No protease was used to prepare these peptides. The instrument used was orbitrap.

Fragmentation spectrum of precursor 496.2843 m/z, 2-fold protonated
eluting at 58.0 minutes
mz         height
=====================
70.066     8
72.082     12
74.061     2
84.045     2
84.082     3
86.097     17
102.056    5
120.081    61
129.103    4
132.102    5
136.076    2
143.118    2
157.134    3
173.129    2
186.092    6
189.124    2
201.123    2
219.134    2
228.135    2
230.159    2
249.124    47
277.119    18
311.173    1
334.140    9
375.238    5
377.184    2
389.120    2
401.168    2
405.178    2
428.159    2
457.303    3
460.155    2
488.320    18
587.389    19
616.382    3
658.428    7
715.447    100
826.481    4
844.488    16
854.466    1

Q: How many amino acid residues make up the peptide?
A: 9 residues in total.

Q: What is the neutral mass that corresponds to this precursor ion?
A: The m/z less the proton mass (1.00728), all multiplied by 2, is 990.554 Da.

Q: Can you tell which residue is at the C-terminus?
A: That is valine (V).

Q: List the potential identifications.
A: FEGAVIRTV (firm, 99%)

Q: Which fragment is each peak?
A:
219.134	y(2)
375.238	y(3)
488.320	y(4)
587.389	y(5)
658.428	y(6)
715.447	y(7)
844.488	y(8)
277.119	b(2)
334.140	b(3)
405.178	b(4)
201.123	y(2)-H2O
826.481	y(8)-H2O
249.124	a(2)
377.184	a(4)
228.135	int(GAV)
72.082	imm V
74.061	imm T
84.045	imm E-H2O
86.097	imm L/I
102.056	imm E
120.081	imm F

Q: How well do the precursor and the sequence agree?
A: Calc. m/z 496.2822, error +4.2 ppm.

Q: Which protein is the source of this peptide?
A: Ribosome biogenesis protein BMS1 homolog (BMS1, Q14692), residues 1056 to 1064.